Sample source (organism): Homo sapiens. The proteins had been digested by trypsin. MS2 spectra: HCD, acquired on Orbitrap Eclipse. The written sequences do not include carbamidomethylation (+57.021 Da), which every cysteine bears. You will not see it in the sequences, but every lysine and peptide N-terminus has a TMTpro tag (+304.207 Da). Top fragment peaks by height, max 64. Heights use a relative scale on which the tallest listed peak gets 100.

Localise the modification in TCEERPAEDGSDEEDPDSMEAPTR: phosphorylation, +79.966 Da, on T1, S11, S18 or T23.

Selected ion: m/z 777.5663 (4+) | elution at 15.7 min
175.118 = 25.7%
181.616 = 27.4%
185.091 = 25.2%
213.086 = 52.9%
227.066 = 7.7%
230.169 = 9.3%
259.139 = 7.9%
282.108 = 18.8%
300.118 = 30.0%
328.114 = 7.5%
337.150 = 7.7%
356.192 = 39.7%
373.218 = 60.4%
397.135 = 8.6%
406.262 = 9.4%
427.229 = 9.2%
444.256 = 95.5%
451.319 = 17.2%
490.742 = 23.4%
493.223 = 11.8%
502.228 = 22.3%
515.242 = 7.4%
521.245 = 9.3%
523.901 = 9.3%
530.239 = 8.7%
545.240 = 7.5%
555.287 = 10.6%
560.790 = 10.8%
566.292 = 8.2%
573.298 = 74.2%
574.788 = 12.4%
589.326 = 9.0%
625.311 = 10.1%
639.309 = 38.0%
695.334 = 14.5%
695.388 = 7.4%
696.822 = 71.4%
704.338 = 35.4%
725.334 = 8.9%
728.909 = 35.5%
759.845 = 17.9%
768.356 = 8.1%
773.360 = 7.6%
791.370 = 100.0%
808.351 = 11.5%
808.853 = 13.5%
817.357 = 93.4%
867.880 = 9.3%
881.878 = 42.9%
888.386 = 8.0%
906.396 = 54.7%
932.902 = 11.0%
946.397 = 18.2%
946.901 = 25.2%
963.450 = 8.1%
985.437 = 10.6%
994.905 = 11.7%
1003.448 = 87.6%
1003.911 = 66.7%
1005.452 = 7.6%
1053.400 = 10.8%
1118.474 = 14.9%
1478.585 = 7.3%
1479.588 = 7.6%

It is on S11, making the peptide TCEERPAEDGS[Phospho]DEEDPDSMEAPTR. Supporting ion data: y7 at 791.370, y8 at 906.396 and y9 at 1003.448. Fit: S11, not S18. A modification at S11 accounts for b5²⁺ at 490.742, b8²⁺ at 639.309 and b9²⁺ at 696.822, whereas one at T1 does not. Fits S11, not T23: y4 at 444.256, y7 at 791.370 and y9 at 1003.448.

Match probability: 0.99
Identified fragments: y7 (791.370); y4 (444.256); b12-H3PO4²⁺ (817.357); y9 (1003.448); y5 (573.298); b9²⁺ (696.822); b15-H3PO4²⁺ (1003.911); y3 (373.218); y8 (906.396); int DP (213.086); b13-H3PO4²⁺ (881.878); y3-NH3 (356.192); b8²⁺ (639.309); y6 (704.338); int PDS (300.118); y1 (175.118); int DP-CO (185.091); b14-H3PO4²⁺+i (946.901); b5²⁺ (490.742); y9²⁺ (502.228); int PDS-H2O (282.108); b14-H3PO4²⁺ (946.397); b11-H3PO4²⁺ (759.845); y10 (1118.474); b3 (695.334); b7²⁺ (574.788); y9-H2O²⁺ (493.223); y9-H2O (985.437); y5-H2O (555.287); b1 (406.262); y4-NH3 (427.229); b10²⁺ (725.334); b2 (566.292); b5-NH3 (963.450); y8-H2O (888.386); y2-NH3 (259.139); y7-H2O (773.360); int DPD (328.114)